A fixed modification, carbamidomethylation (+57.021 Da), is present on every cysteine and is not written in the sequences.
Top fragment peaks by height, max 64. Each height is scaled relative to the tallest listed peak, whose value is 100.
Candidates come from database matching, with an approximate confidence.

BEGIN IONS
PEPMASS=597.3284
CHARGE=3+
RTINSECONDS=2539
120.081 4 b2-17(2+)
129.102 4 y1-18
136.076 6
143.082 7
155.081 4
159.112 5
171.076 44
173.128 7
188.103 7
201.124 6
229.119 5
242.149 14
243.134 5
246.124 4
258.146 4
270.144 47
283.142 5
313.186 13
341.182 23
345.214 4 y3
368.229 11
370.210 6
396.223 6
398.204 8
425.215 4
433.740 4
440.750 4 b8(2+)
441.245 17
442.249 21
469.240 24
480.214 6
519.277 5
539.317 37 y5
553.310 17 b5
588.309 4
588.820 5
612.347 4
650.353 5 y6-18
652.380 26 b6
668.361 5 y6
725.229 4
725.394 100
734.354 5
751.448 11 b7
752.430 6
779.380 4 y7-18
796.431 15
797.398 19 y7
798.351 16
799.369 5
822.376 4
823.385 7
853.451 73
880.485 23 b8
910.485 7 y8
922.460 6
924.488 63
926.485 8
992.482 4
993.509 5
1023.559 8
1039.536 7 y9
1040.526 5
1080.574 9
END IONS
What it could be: {"RVPAEVVEIEEPPPTK": "99%"}
Modified residues: none | Molecular formula: C80H132N20O26 | Calculated monoisotopic mass: 1788.9622 Da | Error: +0.7 ppm | Explained intensity: 21% | Cleavages seen: 8 of 15 | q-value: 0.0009 | Protein match: Titin (Ttn, A0A8I5ZUN3) | Position in protein: 9093-9108 | Protein's organism: Rattus norvegicus | Observed mass: 1788.963 Da | Residues whose order the peaks leave open: R1-E5, P14-K16

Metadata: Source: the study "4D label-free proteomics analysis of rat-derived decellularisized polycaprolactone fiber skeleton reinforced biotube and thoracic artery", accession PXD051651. In terms of species, the sample is from Rattus norvegicus. The study profiles the proteins in two decellularized rat-derived scaffolds to judge their capacity to induce vascular regeneration as vascular grafts. It compares a decellularized polycaprolactone fiber skeleton reinforced biotube with decellularized thoracic artery using label-free proteomics. Conditions of this sample: material: decellularized polycaprolactone fiber reinforced biotube. The peptides result from digestion with trypsin. MS2 spectra: HCD, acquired on Orbitrap Fusion.